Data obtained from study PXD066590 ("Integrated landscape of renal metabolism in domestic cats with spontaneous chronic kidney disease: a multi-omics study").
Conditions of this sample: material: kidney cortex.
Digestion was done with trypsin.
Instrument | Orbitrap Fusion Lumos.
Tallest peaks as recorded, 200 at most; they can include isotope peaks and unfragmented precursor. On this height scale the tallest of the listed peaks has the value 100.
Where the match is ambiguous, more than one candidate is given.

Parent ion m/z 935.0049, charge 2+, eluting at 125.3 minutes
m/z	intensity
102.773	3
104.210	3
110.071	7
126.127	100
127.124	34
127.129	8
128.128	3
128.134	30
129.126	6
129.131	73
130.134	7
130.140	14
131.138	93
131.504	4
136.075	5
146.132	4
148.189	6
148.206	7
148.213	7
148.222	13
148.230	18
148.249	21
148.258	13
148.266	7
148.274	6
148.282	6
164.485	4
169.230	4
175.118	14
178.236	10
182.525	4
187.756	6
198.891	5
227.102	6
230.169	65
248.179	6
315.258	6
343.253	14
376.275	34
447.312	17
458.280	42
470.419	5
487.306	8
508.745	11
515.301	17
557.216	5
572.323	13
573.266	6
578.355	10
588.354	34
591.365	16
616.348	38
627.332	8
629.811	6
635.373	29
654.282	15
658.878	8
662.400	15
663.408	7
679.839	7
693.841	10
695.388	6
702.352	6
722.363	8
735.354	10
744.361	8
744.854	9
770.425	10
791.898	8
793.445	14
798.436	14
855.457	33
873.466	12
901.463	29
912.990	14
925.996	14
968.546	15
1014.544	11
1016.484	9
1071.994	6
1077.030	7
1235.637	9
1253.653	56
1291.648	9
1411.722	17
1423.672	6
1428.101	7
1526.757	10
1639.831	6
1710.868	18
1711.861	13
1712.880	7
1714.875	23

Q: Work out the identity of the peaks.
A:
376.275  y1 +K(+229.16)
447.312  y2 +A
578.355  y3 +M
635.373  y4 +G
798.436  y5 +Y
855.457  y6 +G
968.546  y7 +I
1253.653  y10 +PGM
627.332  y10^2+
1411.722  y12 +GT
1526.757  y13 +D
343.253  b1 +(+229.16)-L
458.280  b2 +D
515.301  b3 +G
616.348  b4 +T
770.425  b6 +PG
901.463  b7 +M
1014.544  b8 +I
1291.648  b11 +GYG
695.388  b5-H2O
315.258  a1
487.306  a3
588.354  a4
873.466  a7
925.996  p-H2O^2+
136.075  imm(Y)
230.169  tag ion
126.127  tag reporter
127.124  tag reporter
127.129  tag reporter
128.128  tag reporter
128.134  tag reporter
129.126  tag reporter
129.131  tag reporter
130.134  tag reporter
130.140  tag reporter
131.138  tag reporter

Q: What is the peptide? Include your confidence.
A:
  (+229.16)-LDGTPGMIGYGMAK(+229.16): 99%

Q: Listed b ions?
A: b1, b2, b3, b4, b6, b7, b8 and b11.